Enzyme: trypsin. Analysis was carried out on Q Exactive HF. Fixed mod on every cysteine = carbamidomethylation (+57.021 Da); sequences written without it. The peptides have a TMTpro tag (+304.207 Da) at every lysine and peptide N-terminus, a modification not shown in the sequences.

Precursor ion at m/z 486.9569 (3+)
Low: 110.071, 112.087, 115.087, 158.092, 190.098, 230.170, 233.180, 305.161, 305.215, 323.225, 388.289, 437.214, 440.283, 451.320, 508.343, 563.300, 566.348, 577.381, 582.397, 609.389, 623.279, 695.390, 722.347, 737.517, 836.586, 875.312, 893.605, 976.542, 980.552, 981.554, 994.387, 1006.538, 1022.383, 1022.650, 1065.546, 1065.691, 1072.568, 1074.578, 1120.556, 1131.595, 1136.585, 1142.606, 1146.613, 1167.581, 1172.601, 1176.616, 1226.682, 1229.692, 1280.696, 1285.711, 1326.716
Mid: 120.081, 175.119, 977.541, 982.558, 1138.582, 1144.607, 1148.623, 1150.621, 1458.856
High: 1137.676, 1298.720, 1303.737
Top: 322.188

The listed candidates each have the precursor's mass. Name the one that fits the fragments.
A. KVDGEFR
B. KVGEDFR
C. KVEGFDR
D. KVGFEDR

(B)
Matched b and y ions per candidate: 7 for A, 10 for B, 7 for C and 6 for D.

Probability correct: 99%
Interpreted peaks: 112.087 immonium R-17 | 120.081 immonium F | 158.092 y1-17 | 175.119 y1 | 305.161 y2-17 | 305.215 whole tag | 322.188 y2 | 437.214 y3 | 623.279 y5 | 722.347 y6 | 737.517 b1 | 836.586 b2 | 893.605 b3 | 1022.650 b4 | 1137.676 b5 | 1458.856 parent